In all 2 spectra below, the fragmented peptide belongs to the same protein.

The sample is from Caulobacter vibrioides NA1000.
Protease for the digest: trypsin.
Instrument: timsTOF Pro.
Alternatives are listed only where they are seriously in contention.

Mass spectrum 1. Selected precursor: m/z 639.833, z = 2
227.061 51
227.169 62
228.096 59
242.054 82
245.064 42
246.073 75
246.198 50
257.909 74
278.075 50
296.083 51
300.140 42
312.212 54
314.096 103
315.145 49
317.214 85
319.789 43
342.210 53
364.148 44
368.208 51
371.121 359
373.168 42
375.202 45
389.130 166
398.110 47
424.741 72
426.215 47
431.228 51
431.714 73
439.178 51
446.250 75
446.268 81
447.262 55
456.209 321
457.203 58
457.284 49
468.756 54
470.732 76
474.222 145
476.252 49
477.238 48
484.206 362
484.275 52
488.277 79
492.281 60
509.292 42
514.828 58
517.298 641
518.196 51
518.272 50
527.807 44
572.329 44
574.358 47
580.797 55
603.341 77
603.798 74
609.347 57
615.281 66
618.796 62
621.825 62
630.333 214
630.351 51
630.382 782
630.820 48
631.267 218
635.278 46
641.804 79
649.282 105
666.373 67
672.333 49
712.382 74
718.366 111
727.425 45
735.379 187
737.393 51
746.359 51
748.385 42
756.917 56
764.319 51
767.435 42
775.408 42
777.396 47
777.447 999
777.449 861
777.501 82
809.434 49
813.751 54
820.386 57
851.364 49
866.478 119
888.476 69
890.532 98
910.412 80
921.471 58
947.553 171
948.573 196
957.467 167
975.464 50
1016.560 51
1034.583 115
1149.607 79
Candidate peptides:
* EDSGLFLAEGLK 99%
Interpreted peaks:
ion	m/z
b3-H2O	314.096
y3	317.214
b4-H2O	371.121
int DSGL	373.168
b4	389.130
b5-H2O	484.206
y5	517.298
y6	630.382
p-H2O++	630.820
b6-H2O	631.267
b6	649.282
y7	777.449
y8	890.532
y9	947.553
y10	1034.583
y11	1149.607

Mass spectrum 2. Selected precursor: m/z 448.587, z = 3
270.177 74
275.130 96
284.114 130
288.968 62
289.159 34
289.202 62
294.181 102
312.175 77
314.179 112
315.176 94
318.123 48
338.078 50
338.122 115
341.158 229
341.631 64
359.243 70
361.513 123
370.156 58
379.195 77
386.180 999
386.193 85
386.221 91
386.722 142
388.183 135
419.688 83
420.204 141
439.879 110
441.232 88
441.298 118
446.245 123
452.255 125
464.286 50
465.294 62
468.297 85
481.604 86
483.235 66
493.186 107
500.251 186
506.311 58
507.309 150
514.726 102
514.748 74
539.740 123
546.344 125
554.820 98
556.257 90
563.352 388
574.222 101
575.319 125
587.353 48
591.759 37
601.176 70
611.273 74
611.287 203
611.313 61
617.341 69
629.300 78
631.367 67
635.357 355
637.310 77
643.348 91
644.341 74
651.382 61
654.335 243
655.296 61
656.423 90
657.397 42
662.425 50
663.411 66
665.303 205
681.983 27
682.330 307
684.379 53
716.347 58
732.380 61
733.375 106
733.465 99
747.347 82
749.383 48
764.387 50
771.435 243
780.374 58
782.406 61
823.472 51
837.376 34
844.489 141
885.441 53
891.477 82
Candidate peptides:
* RDNPQAVVAVFK 99%
Interpreted peaks:
ion	m/z
y2	294.181
b3	386.180
y4	464.286
b4	483.235
y5	563.352
b5	611.287
a6	654.335
y6	662.425
b6-NH3	665.303
b6	682.330
y7	733.465
y8-NH3	844.489

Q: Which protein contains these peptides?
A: 23S rRNA methyltransferase (CCNA_01245, A0A0H3C6W2).

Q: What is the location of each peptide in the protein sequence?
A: EDSGLFLAEGLK (27-38), RDNPQAVVAVFK (93-104).

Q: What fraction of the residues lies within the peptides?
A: covered=24; length=263 residues; coverage=9%